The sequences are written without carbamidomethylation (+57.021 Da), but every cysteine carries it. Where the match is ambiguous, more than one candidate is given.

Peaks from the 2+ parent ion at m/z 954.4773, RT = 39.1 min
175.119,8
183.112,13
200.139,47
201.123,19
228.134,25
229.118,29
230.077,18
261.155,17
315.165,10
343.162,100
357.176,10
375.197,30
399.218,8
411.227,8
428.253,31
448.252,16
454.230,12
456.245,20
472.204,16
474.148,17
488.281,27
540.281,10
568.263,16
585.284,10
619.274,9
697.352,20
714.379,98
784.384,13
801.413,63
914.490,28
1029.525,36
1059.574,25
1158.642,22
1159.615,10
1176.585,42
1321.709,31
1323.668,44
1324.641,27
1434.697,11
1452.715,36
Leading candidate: LDNIEFFDISPELNNK
Conf.: 99%
Modifications: none; Chemical formula: C86H130N20O29; Calculated mass: 1906.9313 Da
Assigned peaks: y2 at 261.155 | y3 at 375.197 | y4 at 488.281 | y6 at 714.379 | y7 at 801.413 | y8 at 914.490 | y9 at 1029.525 | y10 at 1176.585 | y11 at 1323.668 | y12 at 1452.715 | b2 at 229.118 | b3 at 343.162 | b4 at 456.245 | b5 at 585.284 | y6-NH3 at 697.352 | y7-NH3 at 784.384 | y12-H2O at 1434.697 | b5-NH3 at 568.263 | a2 at 201.123 | a3 at 315.165 | a4 at 428.253 | internal NI-CO at 200.139 | internal NI at 228.134 | internal DN at 230.077 | internal NIE at 357.176 | internal PELN at 454.230 | internal DNIE at 472.204

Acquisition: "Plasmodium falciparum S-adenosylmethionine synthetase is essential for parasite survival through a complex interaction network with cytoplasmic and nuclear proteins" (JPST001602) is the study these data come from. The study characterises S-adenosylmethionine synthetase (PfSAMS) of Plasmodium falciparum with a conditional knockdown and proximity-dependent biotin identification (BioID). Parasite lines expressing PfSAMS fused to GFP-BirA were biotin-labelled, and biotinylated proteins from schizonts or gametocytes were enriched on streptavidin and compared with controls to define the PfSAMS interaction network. Recorded for this sample: organism: Plasmodium falciparum; strain: NF54; extract: streptavidin pull-down of biotinylated proteins; method: nanoLC-MS/MS Orbitrap Exploris 480 DDA positive mode. Protease for the digest: trypsin. The peptide ions were fragmented by HCD.